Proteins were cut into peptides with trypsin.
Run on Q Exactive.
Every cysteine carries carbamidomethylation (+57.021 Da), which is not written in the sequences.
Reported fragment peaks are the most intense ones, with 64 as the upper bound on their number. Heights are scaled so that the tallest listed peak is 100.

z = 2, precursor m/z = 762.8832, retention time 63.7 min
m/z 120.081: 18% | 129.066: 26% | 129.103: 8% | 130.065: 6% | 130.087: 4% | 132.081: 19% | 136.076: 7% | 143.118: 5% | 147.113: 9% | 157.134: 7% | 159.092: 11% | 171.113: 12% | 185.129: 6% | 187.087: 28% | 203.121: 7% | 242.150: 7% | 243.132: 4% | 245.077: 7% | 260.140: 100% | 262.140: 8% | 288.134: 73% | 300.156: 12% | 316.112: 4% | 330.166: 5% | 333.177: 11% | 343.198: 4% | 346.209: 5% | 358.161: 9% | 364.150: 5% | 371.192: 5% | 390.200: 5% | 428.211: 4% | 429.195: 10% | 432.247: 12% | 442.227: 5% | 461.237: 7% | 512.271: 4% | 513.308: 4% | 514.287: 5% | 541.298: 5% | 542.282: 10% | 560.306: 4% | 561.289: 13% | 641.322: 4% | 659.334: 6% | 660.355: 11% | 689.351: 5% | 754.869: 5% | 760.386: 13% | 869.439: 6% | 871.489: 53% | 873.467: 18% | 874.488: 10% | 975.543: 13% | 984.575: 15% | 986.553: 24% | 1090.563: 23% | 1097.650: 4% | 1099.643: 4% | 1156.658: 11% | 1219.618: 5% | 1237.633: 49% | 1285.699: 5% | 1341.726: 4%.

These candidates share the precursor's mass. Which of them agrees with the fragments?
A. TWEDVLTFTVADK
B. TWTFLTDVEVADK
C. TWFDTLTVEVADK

C
Matched b and y fragment ions: 6 for A, 8 for B and 11 for C.

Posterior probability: 0.99
Peak identities: 147.113 y1, 262.140 y2, 333.177 y3, 432.247 y4, 561.289 y5, 660.355 y6, 874.488 y8, 975.543 y9, 1090.563 y10, 1237.633 y11, 288.134 b2, 129.103 y1-H2O, 130.087 y1-NH3, 1219.618 y11-H2O, 260.140 a2, 143.118 internal VA-CO, 171.113 internal VA, 330.166 internal DTL, 364.150 internal FDT, 120.081 F immonium, 159.092 W immonium
Likely interfering peptide: LADELLPLLQGSEK (2+, m/z 763.43): 185.129 b2, 300.156 b3, 429.195 b4, 542.282 b5, 871.489 y8, 984.575 y9, 1097.650 y10, 1341.726 y12